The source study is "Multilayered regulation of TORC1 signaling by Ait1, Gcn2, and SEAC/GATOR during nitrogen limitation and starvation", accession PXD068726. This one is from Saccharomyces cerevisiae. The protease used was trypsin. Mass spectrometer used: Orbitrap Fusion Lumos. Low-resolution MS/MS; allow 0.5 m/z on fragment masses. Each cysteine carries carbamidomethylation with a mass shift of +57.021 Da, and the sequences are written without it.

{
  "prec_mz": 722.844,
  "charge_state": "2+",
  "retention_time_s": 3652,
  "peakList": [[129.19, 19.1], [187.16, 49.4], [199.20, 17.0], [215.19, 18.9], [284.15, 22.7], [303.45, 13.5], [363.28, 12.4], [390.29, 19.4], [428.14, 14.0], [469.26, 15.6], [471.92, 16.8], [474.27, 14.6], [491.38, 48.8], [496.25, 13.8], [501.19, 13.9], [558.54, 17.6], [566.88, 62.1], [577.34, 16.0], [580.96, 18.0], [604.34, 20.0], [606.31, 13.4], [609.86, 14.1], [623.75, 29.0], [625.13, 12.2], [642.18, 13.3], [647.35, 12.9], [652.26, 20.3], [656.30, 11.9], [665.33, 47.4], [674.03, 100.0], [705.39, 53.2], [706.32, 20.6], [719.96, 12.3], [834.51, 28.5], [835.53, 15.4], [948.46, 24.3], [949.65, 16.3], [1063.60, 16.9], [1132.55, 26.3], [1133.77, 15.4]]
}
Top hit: TLS(ph)DNETITSRK (confident, 99%)
PTMs: phosphorylation on S3; Explained intensity: 63%; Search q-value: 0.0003; Protein: Arrestin-related trafficking adapter 3 (ALY2, P47029); Protein positions: 153-164; Observed mass: 1443.673 Da
Labelled peaks: 129.19 y1-H2O+; 187.16 a2+; 215.19 b2+; 284.15 b3-H3PO4+; 390.29 y3+; 469.26 a4+; 474.27 y4-NH3+; 491.38 y4+; 566.88 y10-H3PO4++; 604.34 y5+; 674.03 precursor-H3PO4++; 705.39 y6+; 706.32 y6+ 13C; 834.51 y7+; 835.53 y7+ 13C; 948.46 y8+; 949.65 y8+ 13C; 1063.60 y9+; 1132.55 y10-H3PO4+